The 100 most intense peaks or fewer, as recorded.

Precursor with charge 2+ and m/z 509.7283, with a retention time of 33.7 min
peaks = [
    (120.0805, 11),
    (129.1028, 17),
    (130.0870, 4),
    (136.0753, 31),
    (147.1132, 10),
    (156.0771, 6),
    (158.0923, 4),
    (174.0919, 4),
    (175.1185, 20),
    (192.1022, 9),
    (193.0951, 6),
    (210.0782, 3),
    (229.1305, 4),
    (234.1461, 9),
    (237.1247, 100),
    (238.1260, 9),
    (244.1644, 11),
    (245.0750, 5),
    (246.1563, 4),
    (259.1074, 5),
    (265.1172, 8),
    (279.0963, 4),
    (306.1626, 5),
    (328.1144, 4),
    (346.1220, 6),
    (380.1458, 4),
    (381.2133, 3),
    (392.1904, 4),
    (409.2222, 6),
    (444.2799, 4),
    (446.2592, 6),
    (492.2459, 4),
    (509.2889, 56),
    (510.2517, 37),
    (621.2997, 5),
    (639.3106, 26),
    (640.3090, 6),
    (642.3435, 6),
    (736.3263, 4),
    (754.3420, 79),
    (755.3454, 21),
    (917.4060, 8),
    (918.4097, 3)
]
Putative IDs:
#1 TYDETYAR (prob. 99%)
Molecular formula: C44H63N11O17
Mass error: +1.7 ppm
Matched intensity: 63%
Stretches of unproven order: E4-T5
Ions assigned: 175.12 = y_1, 246.16 = y_2, 409.22 = y_3, 639.31 = y_5, 754.34 = y_6, 917.41 = y_7, 265.12 = b_2, 380.15 = b_3, 158.09 = y_1-NH3, 229.13 = y_2-NH3, 392.19 = y_3-NH3, 621.30 = y_5-H2O, 736.33 = y_6-H2O, 237.12 = a_2, 245.08 = int. DE, 279.10 = int. YD, 328.11 = int. DET-H2O, 346.12 = int. DET, 136.08 = immonium Y, 238.13 = a_2 iso1, 640.31 = y_5 iso1, 755.35 = y_6 iso1, 918.41 = y_7 iso1

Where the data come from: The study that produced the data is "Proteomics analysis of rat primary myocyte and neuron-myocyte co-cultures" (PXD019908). Species of origin: Rattus norvegicus. Sample details: material: neonatal cardiomyocyte and sympathetic neuron co-culture cells; treatment: co-culture with sympathetic stellate neurons. Protease: trypsin. Instrument of acquisition: Q Exactive.